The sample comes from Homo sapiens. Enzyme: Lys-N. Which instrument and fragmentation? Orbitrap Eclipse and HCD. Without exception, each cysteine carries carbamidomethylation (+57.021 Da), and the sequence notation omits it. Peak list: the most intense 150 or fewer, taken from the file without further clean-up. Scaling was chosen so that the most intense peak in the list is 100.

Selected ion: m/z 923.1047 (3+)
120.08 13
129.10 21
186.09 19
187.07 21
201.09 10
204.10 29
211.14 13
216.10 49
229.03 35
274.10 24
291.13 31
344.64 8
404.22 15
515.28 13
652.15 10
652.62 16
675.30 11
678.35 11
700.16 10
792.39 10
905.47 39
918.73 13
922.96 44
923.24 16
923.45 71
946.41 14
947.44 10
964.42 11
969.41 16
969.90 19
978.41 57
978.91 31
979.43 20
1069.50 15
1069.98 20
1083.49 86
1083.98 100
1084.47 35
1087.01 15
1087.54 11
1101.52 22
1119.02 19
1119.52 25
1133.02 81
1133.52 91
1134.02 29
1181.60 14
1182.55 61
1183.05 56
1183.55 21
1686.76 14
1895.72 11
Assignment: KSAVEYNIFEGM(ox)ECHGSPLVVISQG
P(correct): 0.90
Formula: C120H187N31O40S2 | Calculated monoisotopic mass: 2766.2993 Da | Precursor error: -2.5 ppm | Intensity explained: 64% | Bonds covered: 10 of 24 | Residues the ladder does not order: K1-E5, F9-S17, P18-L19, Q24-G25
Peak annotations:
1083.98,b19++ isotope
1133.52,b20++ isotope
1083.49,b19++
1133.02,b20++
1182.55,b21++
978.41,b17++
1183.05,b21++ isotope
216.10,internal SQ
905.47,b8
978.91,b17++ isotope
291.13,y3
204.10,y2
1134.02,b20++ 2nd isotope
274.10,y3-NH3
187.07,y2-NH3
1183.55,b21++ 2nd isotope
969.90,b17-H2O++ isotope
186.09,y2-H2O
969.41,b17-H2O++
404.22,y4
120.08,imm. F
211.14,internal PL
515.28,b5
678.35,b6
792.39,b7